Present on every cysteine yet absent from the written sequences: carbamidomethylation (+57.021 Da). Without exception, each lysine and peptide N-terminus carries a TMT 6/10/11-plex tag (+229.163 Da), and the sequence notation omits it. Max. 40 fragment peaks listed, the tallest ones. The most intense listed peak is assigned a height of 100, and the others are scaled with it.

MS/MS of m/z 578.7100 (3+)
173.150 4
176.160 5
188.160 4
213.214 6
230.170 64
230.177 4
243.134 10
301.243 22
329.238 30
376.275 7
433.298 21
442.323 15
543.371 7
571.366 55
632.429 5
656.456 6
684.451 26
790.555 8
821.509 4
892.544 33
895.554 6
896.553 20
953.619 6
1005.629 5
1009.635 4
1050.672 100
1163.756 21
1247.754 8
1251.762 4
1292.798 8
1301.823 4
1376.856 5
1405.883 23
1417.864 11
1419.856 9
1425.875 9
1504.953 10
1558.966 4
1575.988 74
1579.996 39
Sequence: VLEIPYKGK
Est. probability: 0.99
PTMs: only the fixed ones
Chemical formula: C74[13C]12H143N14[15N]3O19
Theoretical neutral mass: 1733.1060 Da
Precursor mass error: +1.3 ppm
Explained intensity: 61%
Observed mass: 1733.108 Da
Peak identities:
cleaved tag 230.170
int LE 243.134
a1 301.243
b1 329.238
y1 376.275
y2 433.298
b2 442.323
a3 543.371
b3 571.366
a4 656.456
b4 684.451
y3 790.555
y4 953.619
y5 1050.672
y6 1163.756
y7 1292.798
b7 1301.823
y8 1405.883

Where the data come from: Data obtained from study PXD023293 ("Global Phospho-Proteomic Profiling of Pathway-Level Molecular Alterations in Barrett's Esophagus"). This one is from Homo sapiens. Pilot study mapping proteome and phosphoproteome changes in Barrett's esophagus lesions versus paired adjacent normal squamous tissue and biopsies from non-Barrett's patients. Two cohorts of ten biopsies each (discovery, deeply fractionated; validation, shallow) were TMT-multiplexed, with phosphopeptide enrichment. Sample conditions: material: esophageal biopsy; multiplexed: Barrett's esophagus, paired adjacent normal and non-Barrett's control biopsies. The sample was digested using trypsin. Instrument of acquisition: Q Exactive HF-X. Note that fragments of known charge are reported as if singly charged.